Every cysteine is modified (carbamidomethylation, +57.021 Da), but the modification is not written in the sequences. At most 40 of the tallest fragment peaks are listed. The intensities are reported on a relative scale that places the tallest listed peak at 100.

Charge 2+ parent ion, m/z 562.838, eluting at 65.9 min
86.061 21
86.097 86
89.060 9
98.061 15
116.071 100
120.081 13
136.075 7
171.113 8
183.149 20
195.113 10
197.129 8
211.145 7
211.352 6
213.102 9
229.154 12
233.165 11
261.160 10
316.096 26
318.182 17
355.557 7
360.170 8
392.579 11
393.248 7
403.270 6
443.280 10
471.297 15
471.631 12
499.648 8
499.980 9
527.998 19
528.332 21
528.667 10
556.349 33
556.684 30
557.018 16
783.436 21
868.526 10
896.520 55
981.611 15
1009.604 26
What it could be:
1. DVLRDLALLP: 90%
Modifications: none; Elemental formula: C51H89N13O15; Share of listed intensity explained: 47%; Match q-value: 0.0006; Taxon: Synechocystis sp.; Observed mass: 1123.661 Da; Residues whose order the peaks leave open: D1-A7
What each peak is: 86.097: imm. L/I | 98.061: y1-H2O | 116.071: y1 | 211.145: y2-H2O | 229.154: y2 | 783.436: b7 | 868.526: a8 | 896.520: b8 | 981.611: a9 | 1009.604: b9

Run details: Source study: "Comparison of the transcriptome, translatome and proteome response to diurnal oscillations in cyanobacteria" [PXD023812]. The material is from Synechocystis sp. PCC 6803 substr. GT-I. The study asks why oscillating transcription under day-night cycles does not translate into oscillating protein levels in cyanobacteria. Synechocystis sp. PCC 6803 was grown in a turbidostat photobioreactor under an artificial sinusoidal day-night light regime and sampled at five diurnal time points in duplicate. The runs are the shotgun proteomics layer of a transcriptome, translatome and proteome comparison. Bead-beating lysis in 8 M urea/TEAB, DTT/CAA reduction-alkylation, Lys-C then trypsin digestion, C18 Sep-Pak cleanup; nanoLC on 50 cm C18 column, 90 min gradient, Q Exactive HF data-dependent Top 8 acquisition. Experimental condition: strain: PCC 6803 substrain GT-I; material: cells; medium: BG-11; setting: turbidostat photobioreactor, artificial day-night light regime, 7% CO2. The digesting enzyme was trypsin. Instrument: Q Exactive HF; fragmentation: HCD.